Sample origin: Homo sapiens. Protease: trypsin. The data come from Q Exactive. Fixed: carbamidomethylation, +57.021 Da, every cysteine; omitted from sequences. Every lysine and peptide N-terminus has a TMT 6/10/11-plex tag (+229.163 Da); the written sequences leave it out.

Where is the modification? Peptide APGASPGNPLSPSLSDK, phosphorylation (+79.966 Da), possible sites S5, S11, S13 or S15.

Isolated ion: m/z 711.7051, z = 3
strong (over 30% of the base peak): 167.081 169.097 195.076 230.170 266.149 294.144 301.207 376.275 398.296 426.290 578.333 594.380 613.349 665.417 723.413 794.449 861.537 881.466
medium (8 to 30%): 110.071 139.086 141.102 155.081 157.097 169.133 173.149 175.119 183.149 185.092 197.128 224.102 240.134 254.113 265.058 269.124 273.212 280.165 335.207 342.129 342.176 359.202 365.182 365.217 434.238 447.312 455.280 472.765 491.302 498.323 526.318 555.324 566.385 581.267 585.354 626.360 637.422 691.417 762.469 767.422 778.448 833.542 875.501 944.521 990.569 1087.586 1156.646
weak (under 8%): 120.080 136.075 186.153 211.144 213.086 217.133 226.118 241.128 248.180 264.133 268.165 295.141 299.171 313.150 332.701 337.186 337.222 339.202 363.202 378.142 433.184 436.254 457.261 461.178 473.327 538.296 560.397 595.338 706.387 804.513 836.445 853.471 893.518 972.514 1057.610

The position is S11, as in APGASPGNPLS[+79.9663]PSLSDK. y5 at 778.448 and y6 at 875.501 will fit S11 but will not fit S13. Fits S11, not S15: y3 at 578.333, y5 at 778.448 and y6 at 875.501. It is S11, and not S5, that fits b5 at 613.349, b7 at 767.422 and b8 at 881.466.

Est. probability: 99%
Peak assignments: 226.12 internal PGA | 230.17 tag ion | 269.12 internal PGN | 273.21 a1 | 301.21 b1 | 313.15 internal PGAS | 376.28 y1 | 378.14 internal PLS[+79.9663] | 455.28 b3 | 472.77 y7-H3PO4++ | 491.30 y2 | 498.32 a4 | 526.32 b4 | 578.33 y3 | 585.35 a5 | 595.34 b5-H2O | 613.35 b5 | 691.42 y4 | 767.42 b7 | 778.45 y5 | 853.47 a8 | 875.50 y6 | 881.47 b8 | 944.52 y7-H3PO4 | 1057.61 y8-H3PO4